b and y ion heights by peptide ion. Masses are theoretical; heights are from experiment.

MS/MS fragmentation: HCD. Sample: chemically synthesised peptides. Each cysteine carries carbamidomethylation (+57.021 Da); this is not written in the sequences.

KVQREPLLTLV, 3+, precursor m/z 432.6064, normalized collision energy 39
118.086 -> I=999 y1; 228.171 -> I=40 b2; 231.170 -> I=140 y2; 321.190 -> I=120 b5++; 356.229 -> I=30 b3
369.716 -> I=220 b6++; 426.259 -> I=569 b7++; 482.801 -> I=190 b8++; 512.330 -> I=90 b4; 533.324 -> I=40 b9++
641.373 -> I=180 b5; 738.426 -> I=70 b6; 851.510 -> I=220 b7; 964.594 -> I=120 b8; 1065.641 -> I=40 b9

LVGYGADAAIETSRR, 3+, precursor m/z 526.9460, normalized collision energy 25
213.160 -> I=110 b2; 270.181 -> I=20 b3; 452.254 -> I=20 y8++; 573.797 -> I=110 y11++; 655.328 -> I=50 y12++
683.839 -> I=999 y13++; 733.373 -> I=90 y14++

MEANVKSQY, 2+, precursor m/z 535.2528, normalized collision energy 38
182.081 -> I=260 y1; 261.090 -> I=999 b2; 310.140 -> I=70 y2; 332.127 -> I=190 b3; 397.172 -> I=90 y3
446.170 -> I=110 b4; 525.267 -> I=639 y4; 545.239 -> I=80 b5; 624.335 -> I=200 y5; 738.378 -> I=110 y6
760.366 -> I=40 b7; 809.415 -> I=240 y7; 938.458 -> I=70 y8

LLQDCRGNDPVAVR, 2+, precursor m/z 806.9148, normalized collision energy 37
175.119 -> I=170 y1; 227.175 -> I=30 b2; 274.187 -> I=20 y2; 345.224 -> I=30 y3; 541.346 -> I=999 y5
572.288 -> I=230 y10++; 786.393 -> I=30 b6; 827.437 -> I=50 y8; 957.457 -> I=20 b8; 1072.484 -> I=659 b9
1339.642 -> I=20 b12

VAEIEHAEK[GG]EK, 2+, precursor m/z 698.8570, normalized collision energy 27
147.113 -> I=230 y1; 171.113 -> I=390 b2; 276.155 -> I=140 y2; 300.155 -> I=649 b3; 413.239 -> I=180 b4
428.220 -> I=150 y6++; 492.741 -> I=110 y7++; 518.293 -> I=250 y3; 542.282 -> I=190 b5; 549.283 -> I=569 y8++
613.804 -> I=839 y9++; 625.804 -> I=100 b10++; 647.336 -> I=290 y4; 649.323 -> I=999 y10++; 679.341 -> I=320 b6
718.373 -> I=599 y5; 750.378 -> I=170 b7; 855.432 -> I=909 y6; 879.421 -> I=240 b8; 984.474 -> I=969 y7
1097.559 -> I=360 y8; 1121.559 -> I=230 b9; 1226.601 -> I=160 y9; 1250.601 -> I=300 b10

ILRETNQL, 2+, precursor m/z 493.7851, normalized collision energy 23
132.102 -> I=230 y1; 227.175 -> I=220 b2; 260.160 -> I=130 y2; 307.187 -> I=30 b5++; 364.208 -> I=230 b6++
374.203 -> I=40 y3; 383.277 -> I=140 b3; 428.238 -> I=959 b7++; 512.319 -> I=100 b4; 613.367 -> I=250 b5
727.410 -> I=999 b6; 760.395 -> I=360 y6; 855.468 -> I=699 b7; 873.479 -> I=200 y7

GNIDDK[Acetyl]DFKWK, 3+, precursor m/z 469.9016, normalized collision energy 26
147.113 -> I=70 y1; 172.072 -> I=270 b2; 285.156 -> I=10 b3; 304.681 -> I=60 y4++; 333.192 -> I=140 y2
447.248 -> I=190 y6++; 461.287 -> I=30 y3; 504.761 -> I=579 y7++; 562.275 -> I=999 y8++; 608.355 -> I=60 y4
618.817 -> I=549 y9++; 723.382 -> I=110 y5; 893.488 -> I=40 y6; 1008.515 -> I=40 y7; 1123.542 -> I=30 y8

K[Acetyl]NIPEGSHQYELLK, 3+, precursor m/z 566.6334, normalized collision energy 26
147.113 -> I=40 y1; 260.197 -> I=20 y2; 285.156 -> I=210 b2; 373.281 -> I=10 y3; 398.240 -> I=150 b3
453.227 -> I=10 b8++; 465.756 -> I=20 y7++; 537.783 -> I=60 y9++; 602.304 -> I=30 y10++; 650.830 -> I=999 y11++
663.310 -> I=50 b11++; 665.387 -> I=10 y5; 707.372 -> I=280 y12++; 719.852 -> I=30 b12++; 764.394 -> I=70 y13++
793.445 -> I=30 y6; 930.504 -> I=10 y7; 1074.558 -> I=20 y9; 1203.600 -> I=10 y10; 1300.653 -> I=20 y11

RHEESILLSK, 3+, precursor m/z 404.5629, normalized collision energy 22
147.113 -> I=210 y1; 147.587 -> I=110 b2++; 212.109 -> I=280 b3++; 230.660 -> I=90 y4++; 234.145 -> I=440 y2
276.630 -> I=819 b4++; 287.202 -> I=50 y5++; 294.167 -> I=370 b2; 320.146 -> I=539 b5++; 330.718 -> I=30 y6++
347.229 -> I=500 y3; 376.688 -> I=300 b6++; 423.210 -> I=150 b3; 433.230 -> I=380 b7++; 459.761 -> I=30 y8++
460.313 -> I=999 y4; 489.772 -> I=110 b8++; 533.288 -> I=60 b9++; 552.253 -> I=160 b4; 573.397 -> I=220 y5
639.284 -> I=569 b5; 660.429 -> I=579 y6; 752.369 -> I=470 b6; 789.472 -> I=140 y7; 865.453 -> I=240 b7
918.514 -> I=30 y8

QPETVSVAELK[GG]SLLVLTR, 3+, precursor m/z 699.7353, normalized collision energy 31
175.119 -> I=80 y1; 276.167 -> I=140 y2; 389.251 -> I=330 y3; 488.319 -> I=380 y4; 522.332 -> I=260 y8++
578.874 -> I=210 y9++; 601.403 -> I=579 y5; 643.396 -> I=50 y10++; 678.914 -> I=130 y11++; 714.487 -> I=260 y6
728.448 -> I=40 y12++; 741.378 -> I=20 b7; 771.964 -> I=310 y13++; 801.519 -> I=999 y7; 821.499 -> I=70 y14++
872.022 -> I=50 y15++; 936.544 -> I=20 y16++; 941.457 -> I=60 b9; 1043.657 -> I=260 y8; 1054.542 -> I=100 b10
1156.741 -> I=80 y9; 1285.784 -> I=30 y10; 1356.821 -> I=50 y11

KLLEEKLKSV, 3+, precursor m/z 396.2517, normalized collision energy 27
118.086 -> I=219 y1; 205.118 -> I=317 y2; 223.652 -> I=24 y4++; 242.186 -> I=305 b2; 287.700 -> I=134 y5++
333.213 -> I=195 y3; 352.221 -> I=414 y6++; 355.270 -> I=85 b3; 371.229 -> I=61 b6++; 416.742 -> I=110 y7++
427.771 -> I=37 b7++; 446.297 -> I=414 y4; 473.284 -> I=731 y8++; 484.313 -> I=231 b4; 491.818 -> I=317 b8++
529.826 -> I=999 y9++; 535.334 -> I=171 b9++; 574.392 -> I=183 y5; 613.356 -> I=219 b5; 703.435 -> I=195 y6
741.451 -> I=146 b6; 832.477 -> I=366 y7; 854.535 -> I=146 b7; 945.562 -> I=73 y8

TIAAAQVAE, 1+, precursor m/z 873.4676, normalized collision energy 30
148.060 -> I=110 y1; 215.139 -> I=460 b2; 219.098 -> I=220 y2; 286.176 -> I=859 b3; 357.213 -> I=999 b4
428.250 -> I=649 b5; 446.225 -> I=200 y4; 556.309 -> I=739 b6; 655.377 -> I=470 b7

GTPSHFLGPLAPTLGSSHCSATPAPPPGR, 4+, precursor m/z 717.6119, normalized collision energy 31
159.076 -> I=30 b2; 175.119 -> I=100 y1; 213.627 -> I=100 y4++; 262.153 -> I=559 y5++; 329.193 -> I=170 y3
346.198 -> I=70 y7++; 426.246 -> I=410 y4; 447.727 -> I=30 b9++; 475.756 -> I=20 y10++; 523.299 -> I=999 y5
594.336 -> I=160 y6; 624.301 -> I=30 y12++; 627.289 -> I=100 b6; 691.389 -> I=659 y7; 739.844 -> I=50 y15++
740.373 -> I=150 b7; 792.436 -> I=80 y8; 796.386 -> I=60 y16++; 797.394 -> I=190 b8; 846.910 -> I=40 y17++
863.473 -> I=40 y9; 895.436 -> I=120 y18++; 950.505 -> I=90 y10; 1007.531 -> I=90 b10; 1078.568 -> I=210 b11
1110.536 -> I=80 y11; 1247.595 -> I=40 y12

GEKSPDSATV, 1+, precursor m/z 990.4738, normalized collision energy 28
315.166 -> I=70 b3; 402.198 -> I=230 b4; 589.283 -> I=999 y6; 614.278 -> I=190 b6; 676.315 -> I=340 y7
701.310 -> I=120 b7; 772.347 -> I=400 b8; 804.410 -> I=260 y8; 873.395 -> I=280 b9